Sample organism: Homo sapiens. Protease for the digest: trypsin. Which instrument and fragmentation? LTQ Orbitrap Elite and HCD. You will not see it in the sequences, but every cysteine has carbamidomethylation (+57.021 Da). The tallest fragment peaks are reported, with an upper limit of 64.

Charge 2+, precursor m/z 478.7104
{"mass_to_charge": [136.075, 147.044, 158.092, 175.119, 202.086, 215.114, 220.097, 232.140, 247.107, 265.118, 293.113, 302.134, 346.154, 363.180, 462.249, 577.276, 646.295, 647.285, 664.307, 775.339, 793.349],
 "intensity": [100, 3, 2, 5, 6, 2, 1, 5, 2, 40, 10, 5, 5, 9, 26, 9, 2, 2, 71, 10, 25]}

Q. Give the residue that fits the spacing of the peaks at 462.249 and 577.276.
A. Peak-to-peak difference 115.027; matches aspartate (D), residue mass 115.027.

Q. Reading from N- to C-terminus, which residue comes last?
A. Arginine, R.

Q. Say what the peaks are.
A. 136.075 -> imm Y, 664.307 -> y6, 265.118 -> a2, 462.249 -> y4, 793.349 -> y7, 293.113 -> b2, 775.339 -> y7-H2O, 363.180 -> y3, 577.276 -> y5, 302.134 -> int(SDV), 232.140 -> y2, 175.119 -> y1, 346.154 -> y3-NH3, 215.114 -> y2-NH3, 158.092 -> y1-NH3, 647.285 -> y6-NH3, 646.295 -> y6-H2O

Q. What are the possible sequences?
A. YESDVMGR
Probability correct: 0.99

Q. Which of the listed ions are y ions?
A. y1, y2, y3, y4, y5, y6 and y7.